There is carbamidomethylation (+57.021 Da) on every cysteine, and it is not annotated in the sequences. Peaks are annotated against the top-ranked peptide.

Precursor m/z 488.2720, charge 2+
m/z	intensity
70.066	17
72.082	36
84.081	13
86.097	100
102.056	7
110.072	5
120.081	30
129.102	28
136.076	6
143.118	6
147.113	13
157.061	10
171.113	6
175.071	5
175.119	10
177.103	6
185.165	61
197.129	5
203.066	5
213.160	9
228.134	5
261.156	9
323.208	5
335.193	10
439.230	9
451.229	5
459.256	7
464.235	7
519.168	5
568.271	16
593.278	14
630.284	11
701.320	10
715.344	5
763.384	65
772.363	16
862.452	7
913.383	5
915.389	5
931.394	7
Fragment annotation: {"147.113": "y1", "335.193": "y3", "464.235": "y4", "593.278": "y5", "763.384": "y7", "862.452": "y8", "213.160": "b2", "129.102": "y1-H2O", "185.165": "a2", "143.118": "GI-CO internal", "171.113": "GI internal", "72.082": "imm V", "84.081": "imm K-NH3", "86.097": "imm L/I", "102.056": "imm E"}
Peptide call: LVGIEESTK, 99%
Modifications: none
Monoisotopic mass: 974.5284 Da
Protein: Titin (A0A5K4F423)
Location: 6854-6862
Organism: Schistosoma mansoni
Observed mass: 974.529 Da
Stretches of unproven order: G3-I4, S7-T8

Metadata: Sample source (organism): Schistosoma mansoni. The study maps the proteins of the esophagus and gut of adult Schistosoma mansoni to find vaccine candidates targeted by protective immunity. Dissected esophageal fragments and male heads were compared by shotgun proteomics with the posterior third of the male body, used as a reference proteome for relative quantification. Recorded for this sample: material: esophageal fragment; time: adult, 45 days after mouse infection. Protease for the digest: trypsin.